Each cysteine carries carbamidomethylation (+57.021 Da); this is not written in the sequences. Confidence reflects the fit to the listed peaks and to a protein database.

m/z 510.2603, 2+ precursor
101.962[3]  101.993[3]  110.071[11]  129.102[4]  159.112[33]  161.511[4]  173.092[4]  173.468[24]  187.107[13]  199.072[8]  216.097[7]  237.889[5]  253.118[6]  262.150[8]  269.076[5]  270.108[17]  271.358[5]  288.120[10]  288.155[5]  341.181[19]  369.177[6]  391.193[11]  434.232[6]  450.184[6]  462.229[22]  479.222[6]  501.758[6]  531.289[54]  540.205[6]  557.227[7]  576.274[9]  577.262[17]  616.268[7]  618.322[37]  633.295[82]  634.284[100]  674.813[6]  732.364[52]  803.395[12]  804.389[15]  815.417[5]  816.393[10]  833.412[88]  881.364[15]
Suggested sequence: SVTNSPASTR - 99%
Monoisotopic mass: 1018.5043 Da
Precursor mass error: +1.7 ppm
Matched intensity: 38%
Cleavages seen: 5 of 9
From protein: M-phase phosphoprotein 6 family protein (mpp6, B6JXW9)
Location: 130-139
Protein's organism: Schizosaccharomyces japonicus
Order not fixed by the main ion series: S1-V2, A7-R10
Ions assigned:
159.11 → a_2+
187.11 → b_2+
288.16 → b_3+
434.23 → y_4+
531.29 → y_5+
618.32 → y_6+
732.36 → y_7+
816.39 → y_8-NH3+
833.41 → y_8+

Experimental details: This sample is of Schizosaccharomyces japonicus origin. Sample conditions: material: vegetative cells; genotype: parental strain (untagged); treatment: no bait (parental control); extract: streptavidin enrichment of biotinylated proteins. Protease for the digest: trypsin. Which instrument and fragmentation? Orbitrap Fusion and HCD.